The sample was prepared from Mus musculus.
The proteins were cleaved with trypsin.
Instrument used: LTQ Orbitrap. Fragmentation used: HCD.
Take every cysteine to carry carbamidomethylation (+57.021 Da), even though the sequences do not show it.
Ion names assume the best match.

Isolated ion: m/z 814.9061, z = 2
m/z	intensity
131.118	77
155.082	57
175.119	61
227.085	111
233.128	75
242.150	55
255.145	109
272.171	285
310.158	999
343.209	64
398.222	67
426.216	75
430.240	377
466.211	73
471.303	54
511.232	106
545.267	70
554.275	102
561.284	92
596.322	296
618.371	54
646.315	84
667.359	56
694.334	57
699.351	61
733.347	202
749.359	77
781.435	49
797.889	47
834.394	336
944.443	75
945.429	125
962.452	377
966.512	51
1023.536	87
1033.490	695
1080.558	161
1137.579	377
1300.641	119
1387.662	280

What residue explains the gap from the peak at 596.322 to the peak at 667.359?
It works out to 71.037, which fits alanine (A) (residue mass 71.037).

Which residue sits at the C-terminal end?
R, arginine.

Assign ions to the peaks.
175.119 is y1 +R | 272.171 is y2 +P | 343.209 is y3 +A | 430.240 is y4 +S | 545.267 is y5 +D | 646.315 is y6 +T | 733.347 is y7 +S | 834.394 is y8 +T | 962.452 is y9 +Q | 1033.490 is y10 +A | 1387.662 is y11 +K[Biotin] | 694.334 is y11 2+ | 242.150 is b2 +LQ | 596.322 is b3 +K[Biotin] | 667.359 is b4 +A | 255.145 is y2-NH3 | 944.443 is y9-H2O | 945.429 is y9-NH3 | 749.359 is y12-H2O 2+ | 398.222 is internal K[Biotin]A-CO | 426.216 is internal K[Biotin]A | 554.275 is internal QK[Biotin]A

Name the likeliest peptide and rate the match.
LQK[Biotin]AQTSTDSAPR
Posterior probability: 0.90

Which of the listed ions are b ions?
b2, b3 and b4.